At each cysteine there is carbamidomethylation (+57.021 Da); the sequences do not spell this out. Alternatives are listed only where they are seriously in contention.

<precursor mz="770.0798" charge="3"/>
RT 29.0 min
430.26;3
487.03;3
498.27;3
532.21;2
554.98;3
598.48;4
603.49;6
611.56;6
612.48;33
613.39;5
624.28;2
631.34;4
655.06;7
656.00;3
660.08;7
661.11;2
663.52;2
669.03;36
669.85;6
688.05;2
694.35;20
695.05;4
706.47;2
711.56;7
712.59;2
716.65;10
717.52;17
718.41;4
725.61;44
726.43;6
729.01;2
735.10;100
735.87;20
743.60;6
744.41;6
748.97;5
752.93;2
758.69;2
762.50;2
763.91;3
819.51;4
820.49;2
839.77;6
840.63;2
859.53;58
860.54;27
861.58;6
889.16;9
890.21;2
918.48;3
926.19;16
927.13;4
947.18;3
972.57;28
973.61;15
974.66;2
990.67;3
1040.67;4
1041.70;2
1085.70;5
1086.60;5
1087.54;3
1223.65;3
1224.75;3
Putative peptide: LDTSDVKPTEHILPVQNVFR
Assignment confidence: 0.99
Modified residues: none; Precursor error: -2.0 ppm; Intensity explained: 50%; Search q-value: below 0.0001; Protein: Aspartyl/glutamyl-tRNA(Asn/Gln) amidotransferase subunit C (gatC, A0A0U3G1G9); Location: 44-63; Taxon: Eubacterium limosum; Precursor neutral mass: 2307.218 Da; Residues whose order the peaks leave open: L1-D2, T3-D5, K7-E10, V15-R20
Fragment ions:
* 762.50 = y6
* 859.53 = y7
* 972.57 = y8
* 1085.70 = y9
* 889.16 = y15²⁺
* 1040.67 = y18²⁺
* 694.35 = y18³⁺
* 532.21 = b5
* 631.34 = b6
* 1086.60 = b10
* 1223.65 = b11
* 612.48 = b11²⁺
* 669.03 = b12²⁺
* 725.61 = b13²⁺
* 716.65 = b13-H2O²⁺
* 860.54 = y7 isotope
* 973.61 = y8 isotope
* 1087.54 = b10 isotope

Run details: The biological source of the sample is Eubacterium limosum. Experimental condition: strain: ATCC 8486; material: cells; medium: defined medium with 50 mM proline betaine; treatment: growth substrate proline betaine. Peptides were produced with trypsin as the protease. Acquisition instrument: Orbitrap Fusion. Fragment masses are of low resolution, good to about 0.5 m/z.